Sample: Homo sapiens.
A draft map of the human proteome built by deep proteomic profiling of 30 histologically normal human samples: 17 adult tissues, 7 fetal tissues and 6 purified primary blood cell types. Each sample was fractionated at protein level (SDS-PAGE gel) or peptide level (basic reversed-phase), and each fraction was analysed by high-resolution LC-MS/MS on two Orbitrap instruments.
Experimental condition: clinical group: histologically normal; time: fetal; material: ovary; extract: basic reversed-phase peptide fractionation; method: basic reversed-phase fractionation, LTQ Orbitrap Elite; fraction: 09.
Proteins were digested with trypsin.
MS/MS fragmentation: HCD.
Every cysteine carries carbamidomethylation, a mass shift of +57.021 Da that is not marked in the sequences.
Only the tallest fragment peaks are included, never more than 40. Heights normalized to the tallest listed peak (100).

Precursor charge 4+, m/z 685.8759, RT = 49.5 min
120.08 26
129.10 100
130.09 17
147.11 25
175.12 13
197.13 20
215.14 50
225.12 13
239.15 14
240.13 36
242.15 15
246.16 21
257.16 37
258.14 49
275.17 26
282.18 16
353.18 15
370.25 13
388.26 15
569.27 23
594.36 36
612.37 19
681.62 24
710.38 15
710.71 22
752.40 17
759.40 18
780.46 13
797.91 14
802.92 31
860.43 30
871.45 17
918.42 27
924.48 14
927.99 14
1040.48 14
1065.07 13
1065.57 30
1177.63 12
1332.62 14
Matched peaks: 147.11 is y1, 275.17 is y2, 388.26 is y3, 759.40 is y12(2+), 802.92 is y13(2+), 860.43 is y14(2+), 924.48 is y15(2+), 1065.07 is y18(2+), 710.38 is y18(3+), 612.37 is b5, 780.46 is b7, 129.10 is y1-H2O, 130.09 is y1-NH3, 257.16 is y2-H2O, 258.14 is y2-NH3, 370.25 is y3-H2O, 225.12 is b2-H2O, 353.18 is b3-H2O, 594.36 is b5-H2O, 215.14 is a2, 681.62 is prec-NH3(4+), 242.15 is LQ internal, 282.18 is LPA internal, 120.08 is immonium F, 710.71 is y18(3+) isotope, 1065.57 is y18(2+) isotope
Match: ELQKLPALKDSPTQEREELFIQK, 90%
Modifications: none
Precursor mass error: -2.3 ppm
Share of listed intensity explained: 73%
Cleavages seen: 9 of 22
Protein match: Serine/threonine-protein phosphatase 2A 56 kDa regulatory subunit delta isoform (PPP2R5D, Q14738)
Observed mass: 2739.474 Da